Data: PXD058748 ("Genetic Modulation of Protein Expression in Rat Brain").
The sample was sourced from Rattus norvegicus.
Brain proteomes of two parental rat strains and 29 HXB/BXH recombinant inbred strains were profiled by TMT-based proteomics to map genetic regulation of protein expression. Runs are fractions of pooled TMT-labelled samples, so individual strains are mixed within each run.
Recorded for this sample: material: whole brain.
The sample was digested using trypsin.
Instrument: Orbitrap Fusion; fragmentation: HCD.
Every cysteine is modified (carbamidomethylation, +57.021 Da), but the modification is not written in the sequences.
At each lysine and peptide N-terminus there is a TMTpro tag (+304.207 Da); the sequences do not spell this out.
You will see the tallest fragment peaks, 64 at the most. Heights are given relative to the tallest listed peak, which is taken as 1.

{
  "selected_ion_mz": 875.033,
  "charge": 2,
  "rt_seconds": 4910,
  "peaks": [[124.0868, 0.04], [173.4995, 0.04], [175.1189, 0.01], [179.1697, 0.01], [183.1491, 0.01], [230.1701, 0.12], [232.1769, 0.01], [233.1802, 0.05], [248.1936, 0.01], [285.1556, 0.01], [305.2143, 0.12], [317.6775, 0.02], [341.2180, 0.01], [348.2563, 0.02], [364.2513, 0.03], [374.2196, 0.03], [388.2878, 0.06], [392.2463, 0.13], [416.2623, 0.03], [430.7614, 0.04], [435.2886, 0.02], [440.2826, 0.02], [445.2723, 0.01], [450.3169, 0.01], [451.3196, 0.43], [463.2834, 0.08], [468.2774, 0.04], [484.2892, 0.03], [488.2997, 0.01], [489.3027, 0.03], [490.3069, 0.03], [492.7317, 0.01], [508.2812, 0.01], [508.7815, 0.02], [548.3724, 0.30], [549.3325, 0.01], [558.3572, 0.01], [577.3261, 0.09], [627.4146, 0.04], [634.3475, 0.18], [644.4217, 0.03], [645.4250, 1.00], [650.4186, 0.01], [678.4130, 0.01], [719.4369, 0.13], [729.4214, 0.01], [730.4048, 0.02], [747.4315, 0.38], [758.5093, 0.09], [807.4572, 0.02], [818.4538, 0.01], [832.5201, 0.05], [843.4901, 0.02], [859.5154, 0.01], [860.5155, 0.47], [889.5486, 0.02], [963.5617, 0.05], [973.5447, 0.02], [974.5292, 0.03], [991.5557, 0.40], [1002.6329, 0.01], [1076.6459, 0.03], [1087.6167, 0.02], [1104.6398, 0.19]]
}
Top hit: SANGLLMLPPK (prob. 0.99)
Calculated mass: 1748.0516 Da | Neutral mass: 1748.051 Da | Residues the ladder does not order: none
Peak assignments:
- internal-NGL, 285.1556
- tag ion, 305.2143
- a1, 364.2513
- b1, 392.2463
- a2, 435.2886
- y1, 451.3196
- b2, 463.2834
- y2, 548.3724
- a3, 549.3325
- y7^2, 558.3572
- b3, 577.3261
- y3-H2O, 627.4146
- b4, 634.3475
- y3, 645.4250
- a5, 719.4369
- b5-H2O, 729.4214
- b5-NH3, 730.4048
- b5, 747.4315
- y4, 758.5093
- a6, 832.5201
- b6-NH3, 843.4901
- b6, 860.5155
- y5, 889.5486
- a7, 963.5617
- b7-H2O, 973.5447
- b7-NH3, 974.5292
- b7, 991.5557
- y6, 1002.6329
- a8, 1076.6459
- b8-NH3, 1087.6167
- b8, 1104.6398